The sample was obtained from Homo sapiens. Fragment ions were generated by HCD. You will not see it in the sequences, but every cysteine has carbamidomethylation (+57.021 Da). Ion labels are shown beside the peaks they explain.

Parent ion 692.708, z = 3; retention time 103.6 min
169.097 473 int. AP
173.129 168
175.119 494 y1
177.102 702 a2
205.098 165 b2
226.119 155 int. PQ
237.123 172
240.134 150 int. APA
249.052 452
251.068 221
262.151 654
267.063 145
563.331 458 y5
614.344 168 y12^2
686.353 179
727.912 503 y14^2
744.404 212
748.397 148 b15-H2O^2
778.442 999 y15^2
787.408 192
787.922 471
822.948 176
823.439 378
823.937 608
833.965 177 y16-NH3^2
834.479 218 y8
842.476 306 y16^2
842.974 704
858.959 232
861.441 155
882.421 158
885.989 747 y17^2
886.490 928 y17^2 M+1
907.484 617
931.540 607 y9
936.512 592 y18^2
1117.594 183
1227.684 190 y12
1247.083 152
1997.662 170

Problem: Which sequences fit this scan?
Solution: GFTSQTARPQAPATVGLAFR 0.99

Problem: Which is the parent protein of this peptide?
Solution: Elongin-B (ELOB, Q15370), residues 61 to 80.

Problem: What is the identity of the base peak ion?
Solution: The signal at m/z 778.442 corresponds to y15^2, namely the last 15 residues (TARPQAPATVGLAFR), charge 2+.